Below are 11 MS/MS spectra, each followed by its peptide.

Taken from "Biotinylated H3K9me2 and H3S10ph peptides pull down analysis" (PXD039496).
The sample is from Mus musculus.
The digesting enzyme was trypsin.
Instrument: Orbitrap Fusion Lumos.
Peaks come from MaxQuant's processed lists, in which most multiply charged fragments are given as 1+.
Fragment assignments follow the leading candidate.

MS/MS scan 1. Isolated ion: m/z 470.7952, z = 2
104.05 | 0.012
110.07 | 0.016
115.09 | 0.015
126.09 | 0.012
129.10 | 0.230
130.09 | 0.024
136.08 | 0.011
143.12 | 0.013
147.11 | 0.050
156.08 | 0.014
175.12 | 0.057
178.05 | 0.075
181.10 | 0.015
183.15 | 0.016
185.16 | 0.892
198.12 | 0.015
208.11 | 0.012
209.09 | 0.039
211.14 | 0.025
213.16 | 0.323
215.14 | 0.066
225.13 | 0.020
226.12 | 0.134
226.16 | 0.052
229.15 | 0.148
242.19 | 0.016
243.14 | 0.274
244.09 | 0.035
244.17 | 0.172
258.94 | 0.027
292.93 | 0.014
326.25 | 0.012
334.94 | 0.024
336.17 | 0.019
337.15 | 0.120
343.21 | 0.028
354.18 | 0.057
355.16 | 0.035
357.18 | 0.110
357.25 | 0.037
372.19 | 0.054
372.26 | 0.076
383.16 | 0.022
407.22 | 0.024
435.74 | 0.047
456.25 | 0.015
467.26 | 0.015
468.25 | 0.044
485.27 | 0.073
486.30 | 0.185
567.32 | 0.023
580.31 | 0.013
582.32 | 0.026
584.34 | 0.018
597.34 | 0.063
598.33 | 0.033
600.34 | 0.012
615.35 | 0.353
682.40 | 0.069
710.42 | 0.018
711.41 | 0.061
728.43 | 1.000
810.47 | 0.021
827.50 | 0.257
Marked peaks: 147.11 -> y_1 +K, 244.17 -> y_2 +P, 372.26 -> y_3 +K, 486.30 -> y_4 +N, 615.35 -> y_5 +E, 728.43 -> y_6 +I, 827.50 -> y_7 +V, 213.16 -> b_2 +IV, 326.25 -> b_3 +I, 129.10 -> y_1-H2O, 130.09 -> y_1-NH3, 226.16 -> y_2-H2O, 597.34 -> y_5-H2O, 598.33 -> y_5-NH3, 710.42 -> y_6-H2O, 711.41 -> y_6-NH3, 810.47 -> y_7-NH3, 185.16 -> a_2, 243.14 -> int(NK), 244.09 -> int(EN), 354.18 -> int(ENK-H2O), 357.18 -> int(IEN), 372.19 -> int(ENK), 456.25 -> int(VIEN), 485.27 -> int(IENK)
Peptide call: IVIENKPK
Confidence: 0.99
Precursor error: +0.6 ppm
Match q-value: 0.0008
Protein match: DNA topoisomerase 2-alpha (Top2a, Q01320)
Taxon: Mus musculus

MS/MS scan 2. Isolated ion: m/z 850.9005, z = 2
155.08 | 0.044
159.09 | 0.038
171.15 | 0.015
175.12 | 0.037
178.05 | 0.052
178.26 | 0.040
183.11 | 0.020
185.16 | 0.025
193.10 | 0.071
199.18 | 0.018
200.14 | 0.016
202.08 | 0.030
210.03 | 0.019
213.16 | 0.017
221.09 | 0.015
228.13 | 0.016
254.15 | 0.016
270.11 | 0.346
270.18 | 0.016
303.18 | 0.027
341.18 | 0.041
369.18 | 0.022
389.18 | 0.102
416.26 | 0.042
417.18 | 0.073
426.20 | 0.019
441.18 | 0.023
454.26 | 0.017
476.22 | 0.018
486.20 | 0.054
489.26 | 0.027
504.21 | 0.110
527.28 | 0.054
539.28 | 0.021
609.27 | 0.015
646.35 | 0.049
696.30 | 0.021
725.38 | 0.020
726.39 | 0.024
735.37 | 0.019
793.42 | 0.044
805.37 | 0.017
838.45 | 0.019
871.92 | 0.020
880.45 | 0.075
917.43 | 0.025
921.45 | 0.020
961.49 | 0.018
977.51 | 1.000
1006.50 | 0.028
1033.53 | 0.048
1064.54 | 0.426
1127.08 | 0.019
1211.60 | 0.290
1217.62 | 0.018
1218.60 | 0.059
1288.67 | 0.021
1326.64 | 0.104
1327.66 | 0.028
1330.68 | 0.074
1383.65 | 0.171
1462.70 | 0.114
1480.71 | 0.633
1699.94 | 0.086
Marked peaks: 175.12 -> y_1 +R, 303.18 -> y_2 +Q, 416.26 -> y_3 +L, 646.35 -> y_5 +TE, 793.42 -> y_6 +F, 880.45 -> y_7 +S, 977.51 -> y_8 +P, 489.26 -> y_8²⁺, 1064.54 -> y_9 +S, 1211.60 -> y_10 +F, 1326.64 -> y_11 +D, 1383.65 -> y_12 +G, 1480.71 -> y_13 +P, 221.09 -> b_2 +GY, 1462.70 -> y_13-H2O, 193.10 -> a_2, 155.08 -> int(PG), 270.11 -> int(PGD), 417.18 -> int(PGDF), 504.21 -> int(PGDFS)
Peptide call: GYPGDFSPSFTELQR
Confidence: 0.99
Precursor error: +1.3 ppm
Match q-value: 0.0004
Protein match: 2'-5'-oligoadenylate synthase-like protein 2 (Oasl2, Q9Z2F2)
Taxon: Mus musculus

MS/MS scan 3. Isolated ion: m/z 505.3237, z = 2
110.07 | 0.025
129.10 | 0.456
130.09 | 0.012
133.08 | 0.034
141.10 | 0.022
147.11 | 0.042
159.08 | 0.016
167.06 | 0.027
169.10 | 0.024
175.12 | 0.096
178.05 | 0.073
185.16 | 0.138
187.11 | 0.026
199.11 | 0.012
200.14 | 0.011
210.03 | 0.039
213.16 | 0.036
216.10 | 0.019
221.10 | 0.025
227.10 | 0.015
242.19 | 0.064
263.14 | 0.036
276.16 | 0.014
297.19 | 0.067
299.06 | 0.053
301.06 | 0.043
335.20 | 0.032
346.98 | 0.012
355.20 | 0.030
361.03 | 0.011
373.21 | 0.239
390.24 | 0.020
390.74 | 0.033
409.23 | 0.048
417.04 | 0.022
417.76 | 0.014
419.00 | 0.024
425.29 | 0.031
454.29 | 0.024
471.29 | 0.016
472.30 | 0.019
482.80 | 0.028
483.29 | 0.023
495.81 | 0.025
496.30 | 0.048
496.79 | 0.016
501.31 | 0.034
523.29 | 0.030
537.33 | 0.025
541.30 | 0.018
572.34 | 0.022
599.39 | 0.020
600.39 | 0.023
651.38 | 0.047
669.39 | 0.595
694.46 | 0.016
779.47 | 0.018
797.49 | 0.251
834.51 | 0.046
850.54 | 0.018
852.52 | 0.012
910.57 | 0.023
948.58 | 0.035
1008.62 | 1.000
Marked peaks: 147.11 -> y_1 +K, 276.16 -> y_2 +E, 373.21 -> y_3 +P, 501.31 -> y_4 +K, 572.34 -> y_5 +A, 669.39 -> y_6 +P, 335.20 -> y_6²⁺, 797.49 -> y_7 +K, 910.57 -> y_8 +L, 213.16 -> b_2 +VL, 129.10 -> y_1-H2O, 130.09 -> y_1-NH3, 355.20 -> y_3-H2O, 483.29 -> y_4-H2O, 651.38 -> y_6-H2O, 779.47 -> y_7-H2O, 390.24 -> y_7-H2O²⁺, 390.74 -> y_7-NH3²⁺, 185.16 -> a_2, 297.19 -> int(KPA), 425.29 -> int(KPAK), 523.29 -> int(PAKPE)
Peptide call: VLKPAKPEK
Confidence: 0.99
Precursor error: -0.3 ppm
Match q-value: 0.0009
Protein match: ATP-binding cassette sub-family F member 1 (Abcf1, Q6P542)
Taxon: Mus musculus

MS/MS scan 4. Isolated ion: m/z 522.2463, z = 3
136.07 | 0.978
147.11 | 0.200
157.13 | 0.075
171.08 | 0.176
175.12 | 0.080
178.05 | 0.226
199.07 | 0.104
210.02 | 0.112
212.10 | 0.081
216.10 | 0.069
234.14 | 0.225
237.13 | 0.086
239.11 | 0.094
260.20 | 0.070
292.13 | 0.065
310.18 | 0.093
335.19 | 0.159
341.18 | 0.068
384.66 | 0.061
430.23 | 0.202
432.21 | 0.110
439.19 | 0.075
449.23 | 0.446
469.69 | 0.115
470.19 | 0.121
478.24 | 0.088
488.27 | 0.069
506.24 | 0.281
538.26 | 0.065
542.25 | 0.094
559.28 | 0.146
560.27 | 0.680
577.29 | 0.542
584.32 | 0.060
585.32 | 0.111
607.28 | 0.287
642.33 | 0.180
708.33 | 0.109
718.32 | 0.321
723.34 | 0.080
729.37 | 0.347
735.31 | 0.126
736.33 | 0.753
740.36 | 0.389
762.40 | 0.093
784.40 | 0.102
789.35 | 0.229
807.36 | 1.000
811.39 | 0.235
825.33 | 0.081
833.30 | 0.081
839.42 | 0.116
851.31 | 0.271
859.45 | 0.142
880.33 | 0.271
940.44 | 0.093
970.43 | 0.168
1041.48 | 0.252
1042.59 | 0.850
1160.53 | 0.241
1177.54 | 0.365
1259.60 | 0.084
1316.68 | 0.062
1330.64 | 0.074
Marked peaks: 147.11 -> y_1 +K, 234.14 -> y_2 +S, 335.19 -> y_3 +T, 449.23 -> y_4 +N, 577.29 -> y_5 +Q, 740.36 -> y_6 +Y, 811.39 -> y_7 +A, 940.44 -> y_8 +E, 1041.48 -> y_9 +T, 432.21 -> y_4-NH3, 559.28 -> y_5-H2O, 560.27 -> y_5-NH3, 723.34 -> y_6-NH3, 1160.53 -> y_10-H2O, 1259.60 -> y_11-H2O, 1330.64 -> y_12-H2O, 199.07 -> b_2-H2O, 506.24 -> b_5-H2O, 607.28 -> b_6-H2O, 736.33 -> b_7-H2O, 807.36 -> b_8-H2O, 970.43 -> b_9-H2O, 216.10 -> int(NT), 237.13 -> int(VH), 239.11 -> int(HT), 292.13 -> int(YQ), 439.19 -> int(HTEA), 136.07 -> imm(Y)
Peptide call: ESAVHTEAYQNTSK
Confidence: 0.99
Precursor error: +0.4 ppm
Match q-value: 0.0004
Protein match: Ribosome quality control complex subunit NEMF (Nemf, Q8CCP0)
Taxon: Mus musculus

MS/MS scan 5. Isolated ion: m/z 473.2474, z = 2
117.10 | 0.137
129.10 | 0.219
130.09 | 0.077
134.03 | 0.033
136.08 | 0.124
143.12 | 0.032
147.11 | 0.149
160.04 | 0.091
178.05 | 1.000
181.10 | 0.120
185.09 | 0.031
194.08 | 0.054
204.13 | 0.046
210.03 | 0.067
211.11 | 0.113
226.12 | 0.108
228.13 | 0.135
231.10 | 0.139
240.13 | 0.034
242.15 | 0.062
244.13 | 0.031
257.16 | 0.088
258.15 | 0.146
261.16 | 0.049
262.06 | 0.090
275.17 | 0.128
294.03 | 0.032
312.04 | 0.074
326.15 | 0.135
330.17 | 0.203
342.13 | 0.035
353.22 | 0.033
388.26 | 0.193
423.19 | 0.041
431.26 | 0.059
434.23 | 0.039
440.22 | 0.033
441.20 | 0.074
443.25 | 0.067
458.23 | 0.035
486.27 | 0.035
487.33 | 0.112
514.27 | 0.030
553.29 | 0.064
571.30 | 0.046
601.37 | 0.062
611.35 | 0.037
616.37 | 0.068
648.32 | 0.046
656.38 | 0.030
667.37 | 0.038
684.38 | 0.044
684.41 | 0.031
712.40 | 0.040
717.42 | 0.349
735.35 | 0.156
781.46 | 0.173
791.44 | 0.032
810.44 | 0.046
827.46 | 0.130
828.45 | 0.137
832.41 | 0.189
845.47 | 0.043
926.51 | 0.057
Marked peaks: 147.11 -> y_1 +K, 204.13 -> y_2 +G, 434.23 -> y_4 +TE, 648.32 -> y_6 +DV, 735.35 -> y_7 +S, 832.41 -> y_8 +P, 129.10 -> y_1-H2O, 130.09 -> y_1-NH3, 258.15 -> y_5-H2O²⁺
Peptide call: LPSDVTEGK
Confidence: 0.90
Precursor error: -1.3 ppm
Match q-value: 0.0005
Protein match: RNA-binding protein 28 (Rbm28, Q8CGC6)
Taxon: Mus musculus

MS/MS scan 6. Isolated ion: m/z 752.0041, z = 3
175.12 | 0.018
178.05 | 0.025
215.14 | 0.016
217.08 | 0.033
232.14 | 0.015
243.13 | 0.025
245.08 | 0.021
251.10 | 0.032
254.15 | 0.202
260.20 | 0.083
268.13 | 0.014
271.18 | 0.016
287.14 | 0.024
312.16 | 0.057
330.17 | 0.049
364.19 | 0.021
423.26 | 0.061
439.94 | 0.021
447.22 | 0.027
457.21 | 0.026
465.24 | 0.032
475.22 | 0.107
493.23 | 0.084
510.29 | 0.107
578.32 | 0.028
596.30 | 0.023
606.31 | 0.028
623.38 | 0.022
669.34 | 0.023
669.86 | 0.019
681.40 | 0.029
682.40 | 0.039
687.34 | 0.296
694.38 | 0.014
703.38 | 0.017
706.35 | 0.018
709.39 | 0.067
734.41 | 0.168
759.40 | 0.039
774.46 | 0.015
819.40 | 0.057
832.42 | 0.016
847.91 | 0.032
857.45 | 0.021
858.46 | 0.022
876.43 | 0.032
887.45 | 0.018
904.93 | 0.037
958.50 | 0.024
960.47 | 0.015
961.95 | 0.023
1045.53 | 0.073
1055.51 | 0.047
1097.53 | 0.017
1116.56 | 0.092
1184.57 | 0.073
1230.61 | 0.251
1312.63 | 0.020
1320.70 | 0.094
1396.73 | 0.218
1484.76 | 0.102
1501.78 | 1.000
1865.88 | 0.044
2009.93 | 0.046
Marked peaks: 175.12 -> y_1 +R, 703.38 -> y_7, 832.42 -> y_8 +E, 960.47 -> y_9 +Q, 1097.53 -> y_10 +H, 1184.57 -> y_11 +S, 1312.63 -> y_12 +Q, 706.35 -> y_13²⁺ +V, 819.40 -> y_15²⁺ +PE, 847.91 -> y_16²⁺ +G, 876.43 -> y_17²⁺ +G, 904.93 -> y_18²⁺ +G, 1865.88 -> y_19 +G, 961.95 -> y_20²⁺ +G, 2009.93 -> y_21 +S, 245.08 -> b_2 +DE, 271.18 -> y_2-NH3, 217.08 -> a_2
Peptide call: DESGGGGGPEVQSHQEAASGELR
Confidence: 0.90
Precursor error: +0.5 ppm
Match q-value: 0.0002
Protein match: 7SK snRNA methylphosphate capping enzyme (Mepce, Q8K3A9)
Taxon: Mus musculus

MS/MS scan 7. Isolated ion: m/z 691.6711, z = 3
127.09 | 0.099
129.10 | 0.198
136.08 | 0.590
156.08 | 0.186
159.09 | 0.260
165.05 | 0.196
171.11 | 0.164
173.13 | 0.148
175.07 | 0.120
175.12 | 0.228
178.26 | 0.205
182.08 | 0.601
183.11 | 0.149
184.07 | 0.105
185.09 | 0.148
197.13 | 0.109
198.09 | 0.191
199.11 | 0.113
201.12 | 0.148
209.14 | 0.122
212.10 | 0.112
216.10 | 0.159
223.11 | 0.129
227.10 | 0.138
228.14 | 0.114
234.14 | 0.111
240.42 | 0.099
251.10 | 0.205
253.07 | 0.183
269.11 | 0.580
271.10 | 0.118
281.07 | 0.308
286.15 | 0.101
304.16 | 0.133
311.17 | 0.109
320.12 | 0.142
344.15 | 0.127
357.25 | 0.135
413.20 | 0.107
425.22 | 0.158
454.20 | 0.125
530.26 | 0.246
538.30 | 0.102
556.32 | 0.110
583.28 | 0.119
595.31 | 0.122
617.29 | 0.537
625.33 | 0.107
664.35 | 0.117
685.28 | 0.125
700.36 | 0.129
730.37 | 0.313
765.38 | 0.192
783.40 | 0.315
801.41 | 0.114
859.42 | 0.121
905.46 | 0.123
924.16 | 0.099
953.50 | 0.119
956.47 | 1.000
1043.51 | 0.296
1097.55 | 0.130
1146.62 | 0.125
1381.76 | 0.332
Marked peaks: 175.12 -> y_1 +R, 304.16 -> y_2 +E, 530.26 -> y_4 +PE, 617.29 -> y_5 +S, 730.37 -> y_6 +L, 859.42 -> y_7 +E, 956.47 -> y_8 +P, 1043.51 -> y_9 +S, 286.15 -> y_2-H2O, 783.40 -> y_14-H2O²⁺
Peptide call: ETASTLVQEASPELSPEER
Confidence: 0.90
Precursor error: +0.2 ppm
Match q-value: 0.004
Protein match: Cholesin (Chlsn, Q9CXL3)
Taxon: Mus musculus

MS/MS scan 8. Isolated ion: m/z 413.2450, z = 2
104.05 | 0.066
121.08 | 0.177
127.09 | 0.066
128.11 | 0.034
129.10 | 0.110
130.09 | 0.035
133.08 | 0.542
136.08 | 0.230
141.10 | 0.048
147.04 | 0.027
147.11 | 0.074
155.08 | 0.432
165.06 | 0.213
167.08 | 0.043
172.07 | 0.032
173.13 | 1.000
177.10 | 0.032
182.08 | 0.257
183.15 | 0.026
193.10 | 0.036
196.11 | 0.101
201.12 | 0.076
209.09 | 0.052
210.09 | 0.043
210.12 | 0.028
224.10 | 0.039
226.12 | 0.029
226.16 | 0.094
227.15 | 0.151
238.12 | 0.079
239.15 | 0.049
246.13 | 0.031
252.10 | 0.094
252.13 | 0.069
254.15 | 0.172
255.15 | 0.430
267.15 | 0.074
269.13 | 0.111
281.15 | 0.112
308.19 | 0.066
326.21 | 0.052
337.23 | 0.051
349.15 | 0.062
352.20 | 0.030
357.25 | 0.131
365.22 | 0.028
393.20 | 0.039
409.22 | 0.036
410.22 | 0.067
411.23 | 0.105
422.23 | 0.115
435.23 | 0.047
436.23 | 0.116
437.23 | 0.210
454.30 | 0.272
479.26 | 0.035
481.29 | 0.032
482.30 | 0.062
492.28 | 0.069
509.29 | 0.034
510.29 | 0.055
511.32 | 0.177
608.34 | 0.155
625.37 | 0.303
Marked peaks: 147.11 -> y_1 +K, 357.25 -> y_3 +PL, 454.30 -> y_4 +P, 511.32 -> y_5 +G, 625.37 -> y_6 +N, 201.12 -> b_2 +SL, 129.10 -> y_1-H2O, 130.09 -> y_1-NH3, 608.34 -> y_6-NH3, 173.13 -> a_2, 252.13 -> int(GPP), 269.13 -> int(NGP), 365.22 -> int(GPPL)
Peptide call: SLNGPPLK
Confidence: 0.99
Precursor error: -0.2 ppm
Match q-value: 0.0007
Protein match: Tyrosine-protein kinase BAZ1B (Baz1b, Q9Z277)
Taxon: Mus musculus

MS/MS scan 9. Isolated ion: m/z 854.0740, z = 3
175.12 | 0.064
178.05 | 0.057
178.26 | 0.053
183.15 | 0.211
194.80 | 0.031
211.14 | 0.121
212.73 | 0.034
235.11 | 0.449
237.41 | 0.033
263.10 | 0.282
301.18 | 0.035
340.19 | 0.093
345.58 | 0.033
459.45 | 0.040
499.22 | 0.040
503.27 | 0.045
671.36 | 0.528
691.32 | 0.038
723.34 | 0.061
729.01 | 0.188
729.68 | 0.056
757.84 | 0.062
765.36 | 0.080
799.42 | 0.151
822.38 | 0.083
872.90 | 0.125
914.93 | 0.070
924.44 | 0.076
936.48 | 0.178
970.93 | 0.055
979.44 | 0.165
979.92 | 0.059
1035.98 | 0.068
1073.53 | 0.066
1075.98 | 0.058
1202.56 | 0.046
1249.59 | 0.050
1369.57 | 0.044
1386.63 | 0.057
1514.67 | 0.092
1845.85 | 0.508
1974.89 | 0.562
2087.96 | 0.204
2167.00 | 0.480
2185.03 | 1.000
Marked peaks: 175.12 -> y_1 +R, 503.27 -> y_4 +AWA, 671.36 -> y_6 +PA, 799.42 -> y_7 +Q, 936.48 -> y_8 +H, 1073.53 -> y_9 +H, 765.36 -> y_13²⁺, 822.38 -> y_14²⁺ +N, 872.90 -> y_15²⁺ +T, 1845.85 -> y_16 +T, 1974.89 -> y_17 +E, 2087.96 -> y_18 +L, 2185.03 -> y_19 +P, 729.01 -> y_19³⁺, 263.10 -> b_2 +DF, 979.44 -> y_17-NH3²⁺, 1035.98 -> y_18-NH3²⁺, 235.11 -> a_2, 183.15 -> int(LP-CO), 211.14 -> int(LP), 340.19 -> int(PLE)
Peptide call: DFLPLETTNNNNNHHQPAAWAR
Confidence: 0.99
Precursor error: -0.1 ppm
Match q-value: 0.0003
Protein match: Terminal nucleotidyltransferase 4B (Tent4b, Q68ED3)
Taxon: Mus musculus

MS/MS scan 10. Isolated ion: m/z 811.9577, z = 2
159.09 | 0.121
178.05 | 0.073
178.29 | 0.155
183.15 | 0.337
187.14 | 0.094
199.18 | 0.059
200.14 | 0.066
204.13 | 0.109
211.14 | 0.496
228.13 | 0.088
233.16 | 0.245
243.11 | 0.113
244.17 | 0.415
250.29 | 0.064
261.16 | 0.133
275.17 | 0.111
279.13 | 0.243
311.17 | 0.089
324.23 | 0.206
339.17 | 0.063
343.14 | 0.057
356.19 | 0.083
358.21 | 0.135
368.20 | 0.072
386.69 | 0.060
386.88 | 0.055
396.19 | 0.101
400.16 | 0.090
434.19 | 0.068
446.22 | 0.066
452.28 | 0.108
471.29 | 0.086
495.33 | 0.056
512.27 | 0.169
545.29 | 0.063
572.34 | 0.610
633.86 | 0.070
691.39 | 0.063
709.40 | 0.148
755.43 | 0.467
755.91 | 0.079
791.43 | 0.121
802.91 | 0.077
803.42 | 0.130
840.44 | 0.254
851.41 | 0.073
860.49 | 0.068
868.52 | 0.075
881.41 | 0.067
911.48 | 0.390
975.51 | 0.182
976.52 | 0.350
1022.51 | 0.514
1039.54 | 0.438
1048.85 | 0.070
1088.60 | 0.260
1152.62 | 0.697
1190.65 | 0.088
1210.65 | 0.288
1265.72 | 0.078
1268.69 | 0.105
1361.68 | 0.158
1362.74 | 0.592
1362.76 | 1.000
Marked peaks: 204.13 -> y_2 +GK, 275.17 -> y_3 +A, 572.34 -> y_6 +PSL, 709.40 -> y_7 +H, 840.44 -> y_8 +M, 911.48 -> y_9 +A, 1039.54 -> y_10 +Q, 1152.62 -> y_11 +I, 1265.72 -> y_12 +L, 1362.76 -> y_13 +P, 755.43 -> y_14²⁺ +F, 261.16 -> b_2 +LF, 358.21 -> b_3 +P, 691.39 -> y_7-H2O, 1022.51 -> y_10-NH3, 233.16 -> a_2, 183.15 -> int(PL-CO), 211.14 -> int(PL), 324.23 -> int(PLI), 452.28 -> int(PLIQ)
Peptide call: LFPLIQAMHPSLAGK
Confidence: 0.99
Precursor error: -0.4 ppm
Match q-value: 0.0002
Protein match: Polyadenylate-binding protein 1 (Pabpc1, P29341)
Taxon: Mus musculus

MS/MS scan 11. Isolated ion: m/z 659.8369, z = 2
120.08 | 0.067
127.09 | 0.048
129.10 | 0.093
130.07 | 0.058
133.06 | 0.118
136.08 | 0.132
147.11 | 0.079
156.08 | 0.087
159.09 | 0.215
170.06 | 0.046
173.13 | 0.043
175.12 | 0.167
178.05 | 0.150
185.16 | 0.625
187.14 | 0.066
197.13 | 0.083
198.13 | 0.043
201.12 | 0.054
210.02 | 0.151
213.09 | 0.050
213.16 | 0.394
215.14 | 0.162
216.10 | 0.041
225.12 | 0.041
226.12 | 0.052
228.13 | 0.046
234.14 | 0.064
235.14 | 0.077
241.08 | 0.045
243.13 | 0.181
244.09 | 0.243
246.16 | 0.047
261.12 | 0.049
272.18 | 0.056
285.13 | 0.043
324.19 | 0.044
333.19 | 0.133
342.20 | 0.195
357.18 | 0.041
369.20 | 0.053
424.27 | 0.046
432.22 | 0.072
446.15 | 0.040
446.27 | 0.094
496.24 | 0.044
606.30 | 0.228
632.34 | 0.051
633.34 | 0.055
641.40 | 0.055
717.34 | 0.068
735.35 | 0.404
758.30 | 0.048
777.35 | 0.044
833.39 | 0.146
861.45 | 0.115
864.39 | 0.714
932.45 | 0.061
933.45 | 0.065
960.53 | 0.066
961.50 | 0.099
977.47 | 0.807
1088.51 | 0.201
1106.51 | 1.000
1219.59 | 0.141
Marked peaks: 175.12 -> y_1 +R, 333.19 -> y_3 +GT, 446.27 -> y_4 +L, 606.30 -> y_5 +C(+57.02), 735.35 -> y_6 +E, 864.39 -> y_7 +E, 977.47 -> y_8 +L, 1106.51 -> y_9 +E, 1219.59 -> y_10 +L, 213.16 -> b_2 +VL, 342.20 -> b_3 +E, 717.34 -> y_6-H2O, 1088.51 -> y_9-H2O, 185.16 -> a_2, 215.14 -> int(LE-CO), 225.12 -> int(LE-H2O), 243.13 -> int(LE)
Peptide call: VLELEEC(+57.02)LGTR
Confidence: 0.99
Precursor error: -0.5 ppm
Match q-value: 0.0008